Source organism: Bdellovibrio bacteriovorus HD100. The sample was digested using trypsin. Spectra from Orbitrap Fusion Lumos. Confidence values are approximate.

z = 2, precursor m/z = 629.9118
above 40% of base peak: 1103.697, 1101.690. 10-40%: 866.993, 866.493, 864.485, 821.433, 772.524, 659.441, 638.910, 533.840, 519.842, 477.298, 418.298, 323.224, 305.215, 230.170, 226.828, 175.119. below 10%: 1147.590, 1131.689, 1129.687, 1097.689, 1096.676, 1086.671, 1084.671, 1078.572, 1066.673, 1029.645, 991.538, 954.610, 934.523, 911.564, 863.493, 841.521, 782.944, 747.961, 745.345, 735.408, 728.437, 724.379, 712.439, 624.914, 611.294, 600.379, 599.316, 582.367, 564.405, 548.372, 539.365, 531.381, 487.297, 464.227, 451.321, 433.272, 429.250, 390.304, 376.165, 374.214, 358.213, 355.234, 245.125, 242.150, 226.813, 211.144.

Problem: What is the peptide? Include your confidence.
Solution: [+304.2071]-LIQILQAR
Match confidence: secure, 99%

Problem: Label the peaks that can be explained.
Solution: {"y1": 175.119, "intact tag": 305.215, "y3": 374.214, "a1": 390.304, "b1": 418.298, "y4": 487.297, "b2": 531.381, "y5": 600.379, "b3": 659.441, "y6": 728.437, "b4": 772.524, "y7": 841.521}

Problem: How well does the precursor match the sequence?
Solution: Theoretical m/z 629.9119; mass error -0.2 ppm.

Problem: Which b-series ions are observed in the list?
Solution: b1, b2, b3 and b4.